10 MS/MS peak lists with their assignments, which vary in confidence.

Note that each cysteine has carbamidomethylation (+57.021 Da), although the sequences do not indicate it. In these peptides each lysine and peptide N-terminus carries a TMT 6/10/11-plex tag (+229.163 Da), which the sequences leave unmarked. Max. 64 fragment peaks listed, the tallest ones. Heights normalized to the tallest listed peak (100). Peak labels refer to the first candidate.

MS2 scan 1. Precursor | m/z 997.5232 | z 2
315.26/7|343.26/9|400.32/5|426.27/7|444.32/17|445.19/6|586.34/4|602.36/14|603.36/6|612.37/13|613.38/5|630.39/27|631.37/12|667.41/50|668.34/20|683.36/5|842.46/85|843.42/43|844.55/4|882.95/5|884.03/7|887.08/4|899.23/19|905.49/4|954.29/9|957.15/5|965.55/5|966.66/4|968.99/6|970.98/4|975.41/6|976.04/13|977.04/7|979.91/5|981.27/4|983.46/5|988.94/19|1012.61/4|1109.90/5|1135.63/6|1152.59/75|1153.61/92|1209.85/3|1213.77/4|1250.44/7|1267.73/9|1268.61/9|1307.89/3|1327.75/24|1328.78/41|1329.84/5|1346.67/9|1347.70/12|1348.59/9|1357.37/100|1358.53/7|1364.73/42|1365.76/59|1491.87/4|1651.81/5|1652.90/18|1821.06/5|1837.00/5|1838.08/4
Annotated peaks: 667.41 (y5), 1152.59 (y10), 1267.73 (y11 +N(+0.98)), 1364.73 (y12 +P), 1651.81 (y14 +TW), 343.26 (b1 +I), 444.32 (b2 +T), 630.39 (b3 +W), 842.46 (b5 +PN(+0.98)), 1012.61 (b7 +GL), 1327.75 (b10 +TVD), 965.55 (y8-NH3), 1135.63 (y10-NH3), 1346.67 (y12-H2O), 1347.70 (y12-NH3), 426.27 (b2-H2O), 612.37 (b3-H2O), 315.26 (a1), 602.36 (a3), 445.19 (b2 13C), 631.37 (b3 13C), 668.34 (y5 13C), 843.42 (b5 13C), 1348.59 (y12-NH3 13C)
Interpretation: ITWPN(+0.98)GLTVDYVTER (prob. 0.99)
Mods: deamidation on N5 | Precursor mass error: -2.1 ppm | Matched intensity: 49% | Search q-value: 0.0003

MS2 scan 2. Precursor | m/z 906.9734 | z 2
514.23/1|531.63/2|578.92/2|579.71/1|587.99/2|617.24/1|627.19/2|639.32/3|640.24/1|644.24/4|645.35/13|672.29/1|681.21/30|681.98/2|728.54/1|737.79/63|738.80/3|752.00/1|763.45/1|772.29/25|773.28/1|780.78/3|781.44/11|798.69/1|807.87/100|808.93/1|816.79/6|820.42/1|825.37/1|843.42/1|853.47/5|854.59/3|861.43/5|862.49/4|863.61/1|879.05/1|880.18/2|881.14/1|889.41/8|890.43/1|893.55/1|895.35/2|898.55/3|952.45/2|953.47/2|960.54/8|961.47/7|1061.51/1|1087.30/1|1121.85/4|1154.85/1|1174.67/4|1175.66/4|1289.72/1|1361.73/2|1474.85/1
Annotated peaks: 639.32 (y6), 853.47 (y8 +TL), 952.45 (y9 +V), 861.43 (b6), 960.54 (b7 +V), 1174.67 (b9 +TL), 644.24 (b4-NH3), 854.59 (y8 13C)
Interpretation: STQDTVVTLDALSAY (prob. 0.90)
Mods: only the fixed ones | Precursor mass error: -1.8 ppm | Matched intensity: 9% | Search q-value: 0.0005

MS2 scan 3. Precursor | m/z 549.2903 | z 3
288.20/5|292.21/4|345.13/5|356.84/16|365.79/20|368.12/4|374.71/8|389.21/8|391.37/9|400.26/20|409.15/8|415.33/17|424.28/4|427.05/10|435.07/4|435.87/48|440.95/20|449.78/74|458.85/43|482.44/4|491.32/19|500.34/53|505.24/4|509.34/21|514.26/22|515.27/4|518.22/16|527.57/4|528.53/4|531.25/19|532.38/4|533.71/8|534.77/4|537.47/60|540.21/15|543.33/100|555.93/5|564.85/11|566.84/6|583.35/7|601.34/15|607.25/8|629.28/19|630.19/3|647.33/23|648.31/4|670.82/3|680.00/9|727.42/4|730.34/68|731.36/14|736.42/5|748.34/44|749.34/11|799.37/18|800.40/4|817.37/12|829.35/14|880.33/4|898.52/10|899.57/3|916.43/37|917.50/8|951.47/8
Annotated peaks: none
Interpretation: unassigned

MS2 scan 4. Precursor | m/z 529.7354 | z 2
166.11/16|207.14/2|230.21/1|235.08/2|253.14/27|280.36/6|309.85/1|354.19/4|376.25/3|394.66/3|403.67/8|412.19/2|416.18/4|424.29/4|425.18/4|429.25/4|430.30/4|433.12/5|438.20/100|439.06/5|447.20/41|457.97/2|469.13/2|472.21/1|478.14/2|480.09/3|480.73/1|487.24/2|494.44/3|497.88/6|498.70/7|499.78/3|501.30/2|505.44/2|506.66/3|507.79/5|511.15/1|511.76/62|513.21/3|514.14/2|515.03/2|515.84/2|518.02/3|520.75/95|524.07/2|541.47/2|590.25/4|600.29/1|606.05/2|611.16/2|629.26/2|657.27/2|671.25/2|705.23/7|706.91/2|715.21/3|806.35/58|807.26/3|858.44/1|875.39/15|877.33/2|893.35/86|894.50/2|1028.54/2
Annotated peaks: 166.11 (y1 +F), 253.14 (y2 +S), 354.19 (y3 +T), 469.13 (y4 +D), 629.26 (y5 +C), 430.30 (b2 +EA), 590.25 (b3 +C), 705.23 (b4 +D), 806.35 (b5 +T), 893.35 (b6 +S), 611.16 (y5-H2O), 412.19 (b2-H2O), 875.39 (b6-H2O), 520.75 (precursor-H2O^2), 807.26 (b5 13C), 894.50 (b6 13C)
Interpretation: EACDTSF (prob. 0.98)
Mods: only the fixed ones | Precursor mass error: -2.5 ppm | Matched intensity: 50% | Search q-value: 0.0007

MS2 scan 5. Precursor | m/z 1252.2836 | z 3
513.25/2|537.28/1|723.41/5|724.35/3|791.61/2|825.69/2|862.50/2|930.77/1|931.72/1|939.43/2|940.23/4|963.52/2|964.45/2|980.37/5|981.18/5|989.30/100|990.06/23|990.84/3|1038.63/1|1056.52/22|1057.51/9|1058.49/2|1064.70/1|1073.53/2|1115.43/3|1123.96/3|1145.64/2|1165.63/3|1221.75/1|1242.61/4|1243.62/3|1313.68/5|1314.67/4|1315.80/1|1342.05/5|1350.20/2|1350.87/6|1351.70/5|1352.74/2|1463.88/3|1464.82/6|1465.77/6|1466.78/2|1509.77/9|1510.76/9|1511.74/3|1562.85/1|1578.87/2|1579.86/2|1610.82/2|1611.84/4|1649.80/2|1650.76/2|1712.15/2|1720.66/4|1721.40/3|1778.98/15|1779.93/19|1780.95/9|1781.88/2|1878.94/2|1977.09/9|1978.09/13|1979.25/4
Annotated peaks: 1056.52 (y10), 1242.61 (y11 +W), 1313.68 (y12 +A), 1509.77 (y14 +PV), 1610.82 (y15 +T), 1778.98 (y17 +PA), 862.50 (b6), 1165.63 (b9 +TSD), 1464.82 (b11 +WL), 1578.87 (b12 +N), 1977.09 (b16), 989.30 (b16^2), 1720.66 (b30^2), 1057.51 (y10 13C), 1243.62 (y11 13C), 1314.67 (y12 13C), 1465.77 (b11 13C), 1510.76 (y14 13C), 1579.86 (b12 13C), 1779.93 (y17 13C), 1978.09 (b16 13C)
Interpretation: LFATEATSDWLNANNVPATPVAWPSQEGQNPSL (prob. 0.90)
Mods: only the fixed ones | Precursor mass error: -5.0 ppm | Matched intensity: 64% | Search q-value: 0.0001

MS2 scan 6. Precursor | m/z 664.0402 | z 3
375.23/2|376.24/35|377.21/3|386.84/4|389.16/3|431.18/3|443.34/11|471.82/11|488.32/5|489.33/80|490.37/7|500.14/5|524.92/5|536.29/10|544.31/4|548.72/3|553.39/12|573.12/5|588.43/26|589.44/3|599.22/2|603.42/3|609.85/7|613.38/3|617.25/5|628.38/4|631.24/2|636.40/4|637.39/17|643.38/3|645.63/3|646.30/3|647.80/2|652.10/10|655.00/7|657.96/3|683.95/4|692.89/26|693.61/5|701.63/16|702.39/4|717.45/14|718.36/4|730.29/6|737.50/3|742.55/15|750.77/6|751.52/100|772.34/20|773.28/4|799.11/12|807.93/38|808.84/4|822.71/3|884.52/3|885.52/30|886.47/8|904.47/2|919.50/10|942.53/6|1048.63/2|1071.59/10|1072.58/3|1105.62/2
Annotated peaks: 376.24 (y1 +K), 489.33 (y2 +L), 588.43 (y3 +V), 717.45 (y4 +E), 919.50 (y6 +N(+0.98)S), 1048.63 (y7 +E), 524.92 (y7^2), 1105.62 (y8 +G), 553.39 (y8^2), 609.85 (y9^2 +L), 772.34 (b6), 885.52 (b7 +L), 443.34 (b7^2), 942.53 (b8 +G), 471.82 (b8^2), 1071.59 (b9 +E), 536.29 (b9^2), 637.39 (b11^2 +N(+0.98)S), 751.52 (b13^2 +EV), 807.93 (b14^2 +L), 742.55 (b13-H2O^2), 799.11 (b14-H2O^2), 692.89 (b12-H2O^2 or y11-H2O^2), 377.21 (y1 13C), 490.37 (y2 13C), 589.44 (y3 13C), 718.36 (y4 13C), 773.28 (b6 13C), 886.47 (b7 13C), 1072.58 (b9 13C)
Interpretation: ASAELALGEN(+0.98)SEVLK (prob. 0.95)
Mods: deamidation on N10 | Precursor mass error: -2.4 ppm | Matched intensity: 79% | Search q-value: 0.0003

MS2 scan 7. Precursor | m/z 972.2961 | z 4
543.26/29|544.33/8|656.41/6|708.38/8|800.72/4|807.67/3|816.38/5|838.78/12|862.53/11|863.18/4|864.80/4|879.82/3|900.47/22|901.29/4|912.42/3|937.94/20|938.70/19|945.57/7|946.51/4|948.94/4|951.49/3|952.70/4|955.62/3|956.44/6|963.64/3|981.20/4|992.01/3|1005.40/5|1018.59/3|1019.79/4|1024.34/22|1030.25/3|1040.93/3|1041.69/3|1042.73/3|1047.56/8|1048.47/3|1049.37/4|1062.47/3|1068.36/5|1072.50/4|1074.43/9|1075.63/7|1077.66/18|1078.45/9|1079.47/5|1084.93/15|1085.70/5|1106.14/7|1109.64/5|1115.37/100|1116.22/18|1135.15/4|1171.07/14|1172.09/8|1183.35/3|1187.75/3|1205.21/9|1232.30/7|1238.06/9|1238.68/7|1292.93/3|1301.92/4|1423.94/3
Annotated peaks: 543.26 (y5), 656.41 (y6 +I), 816.38 (y7 +C), 945.57 (y8 +E), 1074.43 (y9 +E), 900.47 (b4), 1135.15 (b15^2), 838.78 (b17^3 +ED), 1292.93 (b18^2 +A), 862.53 (b18^3), 937.94 (b20^3 +NL), 1115.37 (b24^3), 1171.07 (b26^3 +PA), 1238.06 (b28^3 +TV), 1238.68 (b8-H2O), 544.33 (y5 13C), 901.29 (b4 13C), 946.51 (y8 13C)
Interpretation: KLSLELGGKNPAIIFEDANLEECIPATVR picked at isotope +1 (prob. 0.85) / another sequence or form (prob. 0.15)
Mods: only the fixed ones | Matched intensity: 50%

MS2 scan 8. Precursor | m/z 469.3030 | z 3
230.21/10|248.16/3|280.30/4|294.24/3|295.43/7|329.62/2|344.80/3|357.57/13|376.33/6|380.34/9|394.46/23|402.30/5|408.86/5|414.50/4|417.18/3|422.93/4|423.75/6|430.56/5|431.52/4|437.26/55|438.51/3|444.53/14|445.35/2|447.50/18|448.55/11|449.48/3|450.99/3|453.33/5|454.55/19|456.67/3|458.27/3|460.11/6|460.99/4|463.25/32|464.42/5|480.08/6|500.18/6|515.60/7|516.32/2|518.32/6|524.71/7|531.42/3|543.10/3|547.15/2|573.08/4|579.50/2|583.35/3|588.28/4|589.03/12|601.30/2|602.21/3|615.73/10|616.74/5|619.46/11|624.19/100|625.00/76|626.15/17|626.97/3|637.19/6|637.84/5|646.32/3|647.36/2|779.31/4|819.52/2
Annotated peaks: 376.33 (y1 +K), 447.50 (y2 +A), 518.32 (y3 +A), 619.46 (y4 +T), 819.52 (y6 +AE), 394.46 (b3^2 +KAE), 463.25 (precursor-H2O^3)
Interpretation: KAETAAK (prob. 0.99)
Mods: only the fixed ones | Precursor mass error: -2.6 ppm | Matched intensity: 16% | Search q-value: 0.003

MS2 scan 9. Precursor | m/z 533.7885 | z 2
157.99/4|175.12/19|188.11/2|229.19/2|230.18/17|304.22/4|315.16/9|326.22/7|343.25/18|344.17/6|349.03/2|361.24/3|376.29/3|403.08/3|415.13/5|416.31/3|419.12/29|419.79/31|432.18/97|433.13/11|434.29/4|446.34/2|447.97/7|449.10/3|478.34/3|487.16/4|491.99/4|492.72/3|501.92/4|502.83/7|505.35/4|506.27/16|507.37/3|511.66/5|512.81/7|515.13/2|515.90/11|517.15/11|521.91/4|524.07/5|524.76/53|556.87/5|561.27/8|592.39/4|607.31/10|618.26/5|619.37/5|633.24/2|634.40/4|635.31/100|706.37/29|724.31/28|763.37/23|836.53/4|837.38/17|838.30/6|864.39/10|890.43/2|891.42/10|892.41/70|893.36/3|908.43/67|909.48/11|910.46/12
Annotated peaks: 175.12 (y1 +R), 304.22 (y2 +E), 361.24 (y3 +G), 432.18 (y4 +A), 561.27 (y5 +E), 724.31 (y6 +Y), 343.25 (b1 +L), 506.27 (b2 +Y), 635.31 (b3 +E), 706.37 (b4 +A), 763.37 (b5 +G), 892.41 (b6 +E), 157.99 (y1-NH3), 415.13 (y4-NH3), 315.16 (a1), 478.34 (a2), 607.31 (a3), 864.39 (a6), 524.76 (precursor-H2O^2), 433.13 (y4 13C), 507.37 (b2 13C), 893.36 (b6 13C)
Interpretation: LYEAGER (prob. 0.99)
Mods: only the fixed ones | Precursor mass error: -3.1 ppm | Matched intensity: 60% | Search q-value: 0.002

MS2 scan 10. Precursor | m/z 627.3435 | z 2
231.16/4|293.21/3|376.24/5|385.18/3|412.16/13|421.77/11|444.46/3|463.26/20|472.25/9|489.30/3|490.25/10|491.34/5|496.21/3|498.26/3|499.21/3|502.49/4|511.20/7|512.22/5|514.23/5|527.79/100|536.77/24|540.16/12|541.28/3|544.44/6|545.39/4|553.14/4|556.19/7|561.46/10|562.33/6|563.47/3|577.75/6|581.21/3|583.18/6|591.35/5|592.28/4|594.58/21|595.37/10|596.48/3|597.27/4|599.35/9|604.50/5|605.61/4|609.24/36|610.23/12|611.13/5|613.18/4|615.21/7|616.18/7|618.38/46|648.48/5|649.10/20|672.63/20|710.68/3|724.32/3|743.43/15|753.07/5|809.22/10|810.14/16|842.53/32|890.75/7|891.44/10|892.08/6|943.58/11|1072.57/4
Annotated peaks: 412.16 (y3 +TEY), 511.20 (y4 +V), 743.43 (b5), 842.53 (b6 +V), 943.58 (b7 +T), 1072.57 (b8 +E), 618.38 (precursor-H2O^2)
Interpretation: LTEAVVTEY (prob. 0.99)
Mods: only the fixed ones | Precursor mass error: -2.3 ppm | Matched intensity: 19% | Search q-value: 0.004

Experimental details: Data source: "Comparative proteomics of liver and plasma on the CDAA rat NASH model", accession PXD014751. Organism: Rattus norvegicus. Experimental condition: strain: Han Wistar (RjHan:WI); time: 12 weeks on diet; diet: CDAA and CSAA animals mixed in one TMT plex. Proteins were subjected to digestion with trypsin. The instrument was Orbitrap Fusion Lumos, and the fragmentation method was CID. The fragment scans are low resolution (about ±0.5 m/z).